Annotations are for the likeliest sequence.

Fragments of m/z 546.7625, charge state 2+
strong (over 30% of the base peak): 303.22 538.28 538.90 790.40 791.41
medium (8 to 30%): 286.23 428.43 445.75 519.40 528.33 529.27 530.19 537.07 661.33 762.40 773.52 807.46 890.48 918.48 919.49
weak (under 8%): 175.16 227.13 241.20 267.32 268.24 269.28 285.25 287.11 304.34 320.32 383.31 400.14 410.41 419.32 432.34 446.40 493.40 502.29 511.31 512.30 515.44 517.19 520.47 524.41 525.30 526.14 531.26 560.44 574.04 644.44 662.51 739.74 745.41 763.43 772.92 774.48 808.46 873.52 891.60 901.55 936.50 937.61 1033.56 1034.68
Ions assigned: y1 (175.16), y2 (303.22), y3 (432.34), y6 (807.46), y7 (936.50), b2 (286.23), b3 (400.14), b5 (661.33), b6 (790.40), b7 (918.48), y2-H2O (285.25), y4-H2O (528.33), b2-NH3 (269.28), b3-NH3 (383.31), b6-NH3 (773.52), a4 (519.40), a6 (762.40), a7 (890.48), b4-H2O or y4-NH3 (529.27), b5 iso1 (662.51), b6-NH3 iso1 (774.48), b6 iso1 (791.41), y6 iso1 (808.46), y7 iso1 (937.61)
Best hit: RENFNEQR
Probability: 0.99
Modified residues: none | Molecular formula: C44H69N17O16 | Theoretical neutral mass: 1091.5108 Da | Precursor mass error: -0.3 ppm | Share of listed intensity explained: 57% | Backbone bonds with an ion: 6 of 7 | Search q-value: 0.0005 | Stretches of unproven order: F4-N5

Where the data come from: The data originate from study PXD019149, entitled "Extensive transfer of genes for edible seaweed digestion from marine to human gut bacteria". Organism: Bacteroides thetaiotaomicron. Conditions of this sample: strain: 3731. Cleavage enzyme: trypsin. Instrument: LTQ Orbitrap Classic; fragmentation: CID. Expect fragment mass errors of up to 0.5 m/z.